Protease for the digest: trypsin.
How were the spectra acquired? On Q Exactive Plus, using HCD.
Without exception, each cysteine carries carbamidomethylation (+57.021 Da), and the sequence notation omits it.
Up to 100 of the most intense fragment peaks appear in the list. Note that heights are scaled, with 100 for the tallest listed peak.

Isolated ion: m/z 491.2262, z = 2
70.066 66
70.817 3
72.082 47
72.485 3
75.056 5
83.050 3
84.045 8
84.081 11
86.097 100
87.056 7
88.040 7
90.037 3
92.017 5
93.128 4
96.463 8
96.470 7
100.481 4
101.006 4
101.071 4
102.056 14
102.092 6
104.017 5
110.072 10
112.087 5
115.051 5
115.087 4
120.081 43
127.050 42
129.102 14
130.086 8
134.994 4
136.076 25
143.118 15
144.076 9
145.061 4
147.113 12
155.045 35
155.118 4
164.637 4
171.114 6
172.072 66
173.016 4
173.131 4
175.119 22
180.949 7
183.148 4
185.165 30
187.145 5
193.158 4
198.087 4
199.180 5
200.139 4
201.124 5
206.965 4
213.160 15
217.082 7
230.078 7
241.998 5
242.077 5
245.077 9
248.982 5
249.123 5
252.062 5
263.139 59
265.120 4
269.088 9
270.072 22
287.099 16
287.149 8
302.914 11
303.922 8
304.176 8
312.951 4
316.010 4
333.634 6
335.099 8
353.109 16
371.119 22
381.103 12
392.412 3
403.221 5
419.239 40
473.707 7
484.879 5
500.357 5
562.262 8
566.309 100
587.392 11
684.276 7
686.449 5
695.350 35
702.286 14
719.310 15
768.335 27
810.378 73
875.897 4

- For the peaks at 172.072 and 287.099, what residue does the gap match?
  The peaks are 115.027 apart, matching aspartate (D) with residue mass 115.027.

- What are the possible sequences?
  GNDEFRPF [98%]

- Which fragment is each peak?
  70.07 = P immonium | 84.05 = E-18 immonium | 87.06 = N immonium | 88.04 = D immonium | 102.06 = E immonium | 112.09 = R-17 immonium | 120.08 = F immonium | 144.08 = a2 | 155.05 = b2-17 | 172.07 = b2 | 217.08 = internal DE-28 | 230.08 = internal ND | 245.08 = internal DE | 263.14 = y2 | 269.09 = b3-18 | 270.07 = b3-17 | 287.10 = b3 | 304.18 = internal FR | 419.24 = y3 | 566.31 = y4 | 695.35 = y5 | 702.29 = b6-17 | 719.31 = b6 | 810.38 = y6